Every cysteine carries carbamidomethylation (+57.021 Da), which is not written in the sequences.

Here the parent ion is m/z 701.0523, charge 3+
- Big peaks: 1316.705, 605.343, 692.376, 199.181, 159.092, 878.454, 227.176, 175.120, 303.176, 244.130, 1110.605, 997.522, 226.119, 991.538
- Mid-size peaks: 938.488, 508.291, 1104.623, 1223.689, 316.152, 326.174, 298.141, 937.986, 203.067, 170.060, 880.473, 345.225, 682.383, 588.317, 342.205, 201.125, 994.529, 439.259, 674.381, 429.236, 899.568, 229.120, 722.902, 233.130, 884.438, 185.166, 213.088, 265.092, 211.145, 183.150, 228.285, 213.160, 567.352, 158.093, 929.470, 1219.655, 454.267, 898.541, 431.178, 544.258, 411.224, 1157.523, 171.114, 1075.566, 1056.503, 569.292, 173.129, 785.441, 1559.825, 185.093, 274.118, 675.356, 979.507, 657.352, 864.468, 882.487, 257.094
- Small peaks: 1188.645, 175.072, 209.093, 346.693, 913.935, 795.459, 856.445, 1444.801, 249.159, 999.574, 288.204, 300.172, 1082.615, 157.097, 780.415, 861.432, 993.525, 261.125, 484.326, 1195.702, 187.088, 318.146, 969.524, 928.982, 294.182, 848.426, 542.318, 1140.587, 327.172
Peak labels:
175.120	y1 +R
288.204	y2 +L
345.225	y3 +G
508.291	y4 +Y
605.343	y5 +P
303.176	y5^2
692.376	y6 +S
346.693	y6^2
878.454	y7 +W
991.538	y8 +L
1104.623	y9 +L
1219.655	y10 +D
1316.705	y11 +P
1444.801	y12 +K
722.902	y12^2
1559.825	y13 +D
780.415	y13^2
880.473	y15^2 +SL
937.986	y16^2 +D
994.529	y17^2 +L
227.176	b2 +IL
342.205	b3 +D
429.236	b4 +S
542.318	b5 +L
657.352	b6 +D
785.441	b7 +K
882.487	b8 +P
997.522	b9 +D
1110.605	b10 +L
1223.689	b11 +L
158.093	y1-17
588.317	y5-17
675.356	y6-17
861.432	y7-17
928.982	y16-18^2
929.470	y16-17^2
411.224	b4-18
979.507	b9-18
199.181	a2
969.524	a9
1082.615	a10
1195.702	a11
157.097	int(SP-28)
171.114	int(GL)
173.129	int(SL-28)
175.072	int(DS-28)
185.093	int(SP)
201.125	int(SL)
203.067	int(DS)
213.088	int(PD)
229.120	int(LD)
233.130	int(PY-28)
244.130	int(DK)
261.125	int(PY)
274.118	int(WS)
298.141	int(LDS-18)
300.172	int(LW)
316.152	int(LDS)
318.146	int(PYG)
326.174	int(PDL)
431.178	int(DSLD)
439.259	int(PDLL)
454.267	int(LDKP)
159.092	immonium W
938.488	y16^2 isotope
Candidate sequences:
1. ILDSLDKPDLLWSPYGLR (confidence 0.99)
Molecular formula: C98H153N23O28
Calculated monoisotopic mass: 2100.1255 Da
Error: +4.5 ppm
Backbone bonds with an ion: 17 of 17
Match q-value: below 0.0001
Species: Bombyx mori
Stretches of unproven order: none

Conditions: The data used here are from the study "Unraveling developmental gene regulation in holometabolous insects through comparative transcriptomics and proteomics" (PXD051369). The sample analysed here came from Bombyx mori. Digestion enzyme: trypsin. Fragmentation by HCD; spectra measured on Orbitrap Exploris 480.